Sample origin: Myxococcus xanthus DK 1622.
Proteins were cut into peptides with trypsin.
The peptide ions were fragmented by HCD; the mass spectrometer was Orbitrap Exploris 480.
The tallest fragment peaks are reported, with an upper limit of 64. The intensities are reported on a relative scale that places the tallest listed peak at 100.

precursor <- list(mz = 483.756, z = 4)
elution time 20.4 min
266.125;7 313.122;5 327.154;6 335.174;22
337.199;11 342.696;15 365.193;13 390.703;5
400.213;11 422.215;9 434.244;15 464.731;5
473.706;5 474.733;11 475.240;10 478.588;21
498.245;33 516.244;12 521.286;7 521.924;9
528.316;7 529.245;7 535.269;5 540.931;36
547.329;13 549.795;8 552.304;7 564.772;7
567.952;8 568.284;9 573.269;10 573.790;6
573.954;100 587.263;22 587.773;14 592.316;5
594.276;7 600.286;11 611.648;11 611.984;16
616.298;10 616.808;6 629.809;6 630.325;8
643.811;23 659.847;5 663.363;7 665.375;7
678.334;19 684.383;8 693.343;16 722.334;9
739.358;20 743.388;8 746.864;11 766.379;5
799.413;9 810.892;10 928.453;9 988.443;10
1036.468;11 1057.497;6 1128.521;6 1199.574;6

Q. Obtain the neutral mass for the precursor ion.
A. 1930.995 Da [(m/z − 1.00728) × 4].

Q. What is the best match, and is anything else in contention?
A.
  VIVGAHGVAAEEDHLVMGK	0.99

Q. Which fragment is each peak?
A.
ion	m/z
y3	335.174
y4	434.244
y5	547.329
y6	684.383
y6 2+	342.696
y7	799.413
y7 2+	400.213
y8	928.453
y8 2+	464.731
y9	1057.497
y10 2+	564.772
y11	1199.574
y11 2+	600.286
y13 2+	678.334
y14 2+	746.864
y14 3+	498.245
y15 3+	521.924
y16 2+	810.892
y16 3+	540.931
y17 3+	573.954
y18 3+	611.648
b14 2+	693.343
internal GAH	266.125
internal VGAH	365.193
y18 3+ isotope	611.984

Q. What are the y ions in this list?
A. y3, y4, y5, y6, y7, y8, y9, y10, y11, y13, y14, y15, y16, y17 and y18.